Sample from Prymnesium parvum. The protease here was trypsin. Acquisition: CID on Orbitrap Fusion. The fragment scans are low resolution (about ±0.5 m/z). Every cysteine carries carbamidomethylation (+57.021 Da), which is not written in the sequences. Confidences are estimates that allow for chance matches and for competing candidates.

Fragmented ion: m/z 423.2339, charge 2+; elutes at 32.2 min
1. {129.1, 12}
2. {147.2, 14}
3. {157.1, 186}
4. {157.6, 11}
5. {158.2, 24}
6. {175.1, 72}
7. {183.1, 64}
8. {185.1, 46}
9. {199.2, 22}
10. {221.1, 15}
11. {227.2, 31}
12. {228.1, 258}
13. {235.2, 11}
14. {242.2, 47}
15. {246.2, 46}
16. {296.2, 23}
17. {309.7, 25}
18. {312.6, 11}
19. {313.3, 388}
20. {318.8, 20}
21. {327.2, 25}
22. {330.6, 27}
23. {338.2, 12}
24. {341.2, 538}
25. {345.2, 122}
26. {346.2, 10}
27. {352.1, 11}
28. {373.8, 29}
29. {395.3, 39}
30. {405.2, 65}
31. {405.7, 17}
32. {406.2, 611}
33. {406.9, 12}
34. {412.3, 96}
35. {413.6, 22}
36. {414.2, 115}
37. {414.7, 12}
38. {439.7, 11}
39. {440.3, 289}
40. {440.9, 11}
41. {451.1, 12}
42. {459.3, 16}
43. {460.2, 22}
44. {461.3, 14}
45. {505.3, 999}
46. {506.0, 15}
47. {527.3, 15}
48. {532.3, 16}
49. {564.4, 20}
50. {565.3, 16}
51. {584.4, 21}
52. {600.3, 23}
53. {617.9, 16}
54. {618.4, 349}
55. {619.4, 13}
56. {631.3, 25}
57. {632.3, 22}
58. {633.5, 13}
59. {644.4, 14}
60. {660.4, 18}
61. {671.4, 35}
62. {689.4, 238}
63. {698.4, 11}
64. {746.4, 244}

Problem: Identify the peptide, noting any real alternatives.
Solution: VGALVCAR [0.99]

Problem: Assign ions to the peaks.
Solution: 157.1 b2; 175.1 y1; 228.1 b3; 246.2 y2; 309.7 y5 2+; 313.3 a4; 341.2 b4; 345.2 y6 2+; 373.8 y7 2+; 406.2 y3; 412.3 a5; 414.2 precursor-H2O 2+; 440.3 b5; 505.3 y4; 600.3 b6; 618.4 y5; 619.4 y5 isotope; 671.4 b7; 689.4 y6; 746.4 y7

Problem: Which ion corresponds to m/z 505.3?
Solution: mz=505.3; ion=y4; description=the last 4 residues (VCAR), charge 1+

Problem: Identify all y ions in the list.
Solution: y1, y2, y3, y4, y5, y6 and y7.